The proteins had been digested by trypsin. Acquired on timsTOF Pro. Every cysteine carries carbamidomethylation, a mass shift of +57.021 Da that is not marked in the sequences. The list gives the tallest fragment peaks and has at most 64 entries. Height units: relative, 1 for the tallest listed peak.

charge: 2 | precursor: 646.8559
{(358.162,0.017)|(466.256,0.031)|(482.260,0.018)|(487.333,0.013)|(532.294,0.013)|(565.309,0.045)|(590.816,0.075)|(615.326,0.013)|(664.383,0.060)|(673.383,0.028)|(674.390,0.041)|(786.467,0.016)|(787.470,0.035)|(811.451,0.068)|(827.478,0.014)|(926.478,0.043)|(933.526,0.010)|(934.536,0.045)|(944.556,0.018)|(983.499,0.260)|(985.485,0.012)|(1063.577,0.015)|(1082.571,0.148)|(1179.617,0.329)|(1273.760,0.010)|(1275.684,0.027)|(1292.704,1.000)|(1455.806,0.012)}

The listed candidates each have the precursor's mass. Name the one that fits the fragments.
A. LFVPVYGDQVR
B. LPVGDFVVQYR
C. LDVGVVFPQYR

B, peptide LPVGDFVVQYR. Tally of matched b and y ions: 1 for A, 9 for B and 2 for C.

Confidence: confident, 99%
Assigned peaks: 482.260 is b5; 565.309 is y4; 664.383 is y5; 811.451 is y6; 827.478 is b8; 926.478 is y7; 983.499 is y8; 1082.571 is y9; 1179.617 is y10; 1292.704 is parent